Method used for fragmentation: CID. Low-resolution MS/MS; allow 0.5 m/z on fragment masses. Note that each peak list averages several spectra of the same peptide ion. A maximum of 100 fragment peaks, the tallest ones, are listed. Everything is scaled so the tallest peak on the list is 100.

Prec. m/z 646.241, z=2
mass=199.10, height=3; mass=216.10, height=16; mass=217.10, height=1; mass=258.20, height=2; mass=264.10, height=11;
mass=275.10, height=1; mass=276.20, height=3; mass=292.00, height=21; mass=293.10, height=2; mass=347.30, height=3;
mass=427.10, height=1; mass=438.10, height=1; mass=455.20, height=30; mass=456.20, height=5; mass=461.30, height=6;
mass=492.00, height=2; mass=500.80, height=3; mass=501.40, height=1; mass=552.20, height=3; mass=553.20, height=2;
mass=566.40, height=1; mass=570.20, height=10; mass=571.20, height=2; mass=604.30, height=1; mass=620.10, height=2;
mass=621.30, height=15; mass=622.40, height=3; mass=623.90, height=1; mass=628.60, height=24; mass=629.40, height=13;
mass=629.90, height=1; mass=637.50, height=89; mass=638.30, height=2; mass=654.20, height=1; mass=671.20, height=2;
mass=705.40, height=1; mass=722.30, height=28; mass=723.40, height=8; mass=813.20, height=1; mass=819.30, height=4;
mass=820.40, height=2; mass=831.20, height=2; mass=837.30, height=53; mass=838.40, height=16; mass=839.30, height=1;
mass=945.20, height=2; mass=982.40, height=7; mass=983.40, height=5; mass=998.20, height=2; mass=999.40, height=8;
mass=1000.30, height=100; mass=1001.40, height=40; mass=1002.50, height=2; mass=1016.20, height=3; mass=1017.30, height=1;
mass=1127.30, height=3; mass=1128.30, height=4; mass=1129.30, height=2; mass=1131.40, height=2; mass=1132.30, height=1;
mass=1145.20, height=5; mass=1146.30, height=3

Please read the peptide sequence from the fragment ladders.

Precursor (2+) at m/z 646.241: neutral mass 1290.467 Da.

We read the y series from the C-terminus, starting from water plus a proton (19.018):
y2 276.20: +257.18 = a gap, perhaps A + W, or E + K/Q, or R + T
y3 347.30: +71.10 = A
y4 461.30: +114.00 = N
y? 621.30: +160.00 = a gap, perhaps C + G
y? 722.30: +101.00 = T
y? 837.30: +115.00 = D
y? 1000.30: +163.00 = Y
From the last y ion to the intact peptide (MH+): 291.17 = a gap, perhaps K/Q + Y

b ladder, starting at 1.007 for a proton, read from the N-terminus:
b2 292.00: +290.99 = a gap, perhaps K/Q + Y
b3 455.20: +163.20 = Y
b4 570.20: +115.00 = D
b5 671.20: +101.00 = T
b? 1016.20: +345.00 = a stretch of undetermined residues
b? 1145.20: +129.00 = E
The last b ion falls 128.26 short of MH+ minus water, which corresponds to K/Q

What the steps support is <gap 290.99>YDT<gap 160.00>NAE(K/Q); they leave the rest open.

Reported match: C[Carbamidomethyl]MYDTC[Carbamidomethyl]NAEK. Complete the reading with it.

C[Carbamidomethyl]M weighs 291.071, for the gap of 290.99.
C[Carbamidomethyl] weighs 160.031, for the gap of 160.00.
Total: 1290.468 Da calculated, 1290.467 Da from the precursor.

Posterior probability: 0.99
Matched peaks: 264.10: a(2), 276.20: y(2), 292.00: b(2), 347.30: y(3), 455.20: b(3), 456.20: b(3) isotope, 461.30: y(4), 500.80: y(8)++, 552.20: b(4)-H2O, 570.20: b(4), 571.20: b(4) isotope, 621.30: y(5), 622.40: y(5) isotope, 637.50: parent-H2O++, 671.20: b(5), 722.30: y(6), 723.40: y(6) isotope, 819.30: y(7)-H2O, 837.30: y(7), 838.40: y(7) isotope, 982.40: y(8)-H2O, 999.40: b(8)-NH3, 1000.30: y(8), 1001.40: y(8) isotope, 1016.20: b(8), 1017.30: b(8) isotope, 1127.30: b(9)-H2O, 1128.30: b(9)-NH3, 1129.30: b(9)-NH3 isotope, 1145.20: b(9), 1146.30: b(9) isotope